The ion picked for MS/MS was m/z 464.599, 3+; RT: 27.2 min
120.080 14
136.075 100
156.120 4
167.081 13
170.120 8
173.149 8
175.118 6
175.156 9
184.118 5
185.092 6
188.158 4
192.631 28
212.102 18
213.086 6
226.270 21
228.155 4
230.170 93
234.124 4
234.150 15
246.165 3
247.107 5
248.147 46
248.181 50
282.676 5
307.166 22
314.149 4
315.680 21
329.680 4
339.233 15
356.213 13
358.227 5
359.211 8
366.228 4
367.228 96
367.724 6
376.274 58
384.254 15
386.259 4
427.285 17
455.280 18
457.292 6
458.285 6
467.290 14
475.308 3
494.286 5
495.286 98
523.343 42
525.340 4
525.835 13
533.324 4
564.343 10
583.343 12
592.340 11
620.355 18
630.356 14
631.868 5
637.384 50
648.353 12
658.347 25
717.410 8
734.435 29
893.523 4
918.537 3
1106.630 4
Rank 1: [+229.1629]-HQYPNFK[+229.1629], very high, 99%
Elemental formula: C60[13C]8H100N14[15N]2O15
Monoisotopic mass: 1390.7763 Da
Bond coverage: 6 of 6
Measured neutral mass: 1390.775 Da
Assignments: y1 = 376.274, y2 = 523.343, y3 = 637.384, y4 = 734.435, y4++ = 367.724, b1 = 367.228, b1++ = 184.118, b2 = 495.286, b2++ = 248.147, b3 = 658.347, b3++ = 329.680, y3-NH3 = 620.355, y4-NH3 = 717.410, y4-NH3++ = 359.211, a1 = 339.233, a2 = 467.290, a3 = 630.356, int(PN) = 212.102, imm. F = 120.080, imm. Y = 136.075, intact tag = 230.170

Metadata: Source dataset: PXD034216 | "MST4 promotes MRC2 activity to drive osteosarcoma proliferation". This one is from Homo sapiens. The sample: strain: SaOS-2; material: osteosarcoma cells; tmt mix: MST4 overexpression and empty vector control, three replicates each. The peptides come from proteins digested with trypsin. Instrument = Orbitrap Fusion; fragmentation = HCD.